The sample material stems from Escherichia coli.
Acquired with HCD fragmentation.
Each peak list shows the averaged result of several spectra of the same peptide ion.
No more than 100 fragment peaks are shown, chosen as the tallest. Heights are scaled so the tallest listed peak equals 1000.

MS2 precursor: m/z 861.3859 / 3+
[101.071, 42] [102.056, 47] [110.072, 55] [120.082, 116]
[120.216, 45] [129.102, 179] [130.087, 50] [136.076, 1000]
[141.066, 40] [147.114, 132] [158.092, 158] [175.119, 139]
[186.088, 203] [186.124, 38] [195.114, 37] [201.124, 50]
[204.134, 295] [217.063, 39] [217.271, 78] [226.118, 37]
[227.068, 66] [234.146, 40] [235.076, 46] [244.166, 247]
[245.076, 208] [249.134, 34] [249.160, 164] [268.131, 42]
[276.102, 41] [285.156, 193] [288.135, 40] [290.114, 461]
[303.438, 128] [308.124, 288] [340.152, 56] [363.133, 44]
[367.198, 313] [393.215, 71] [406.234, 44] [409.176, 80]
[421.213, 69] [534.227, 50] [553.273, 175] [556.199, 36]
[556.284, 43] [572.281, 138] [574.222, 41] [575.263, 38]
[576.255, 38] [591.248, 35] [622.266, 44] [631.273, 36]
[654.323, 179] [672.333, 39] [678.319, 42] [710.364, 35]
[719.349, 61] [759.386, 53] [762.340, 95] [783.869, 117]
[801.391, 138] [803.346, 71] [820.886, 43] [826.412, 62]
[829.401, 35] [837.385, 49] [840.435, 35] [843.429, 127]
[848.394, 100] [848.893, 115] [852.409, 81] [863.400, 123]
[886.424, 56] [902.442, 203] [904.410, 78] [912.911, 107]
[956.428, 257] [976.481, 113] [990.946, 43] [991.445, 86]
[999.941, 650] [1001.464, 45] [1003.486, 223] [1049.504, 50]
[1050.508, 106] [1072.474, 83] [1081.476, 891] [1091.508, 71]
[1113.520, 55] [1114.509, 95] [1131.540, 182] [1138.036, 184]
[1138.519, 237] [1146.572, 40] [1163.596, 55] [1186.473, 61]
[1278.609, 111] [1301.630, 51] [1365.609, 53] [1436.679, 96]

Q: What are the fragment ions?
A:
* 136.08 = imm. Y
* 1081.48 = y19^2
* 999.94 = y18^2
* 290.11 = b3-18
* 308.12 = b3
* 956.43 = y17^2
* 158.09 = y1-17
* 175.12 = y1
* 572.28 = y5
* 863.40 = y8
* 783.87 = y14^2
* 120.08 = imm. F
* 848.89 = y15^2+i
* 976.48 = y9
* 912.91 = y16^2
* 848.39 = y15^2
* 991.45 = y18-17^2
* 1072.47 = y19-18^2
* 904.41 = y16-17^2
* 1091.51 = y10
* 393.22 = a4
* 421.21 = b4
* 719.35 = y6
* 534.23 = internal FRDD
* 102.06 = imm. E
* 990.95 = y18-18^2

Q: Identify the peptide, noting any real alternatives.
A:
* GSYIYSSEEGFRDDIGSFPNGER (prob. 0.99)

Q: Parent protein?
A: Protease 7 (ompT, P09169), residues 166 to 188.

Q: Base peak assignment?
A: The signal at m/z 136.076 corresponds to imm. Y, namely the immonium ion of tyrosine.

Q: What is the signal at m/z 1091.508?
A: m/z 1091.508 is assigned as y10, that is, the last 10 residues (DIGSFPNGER), charge 1+.

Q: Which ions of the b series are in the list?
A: b3 and b4.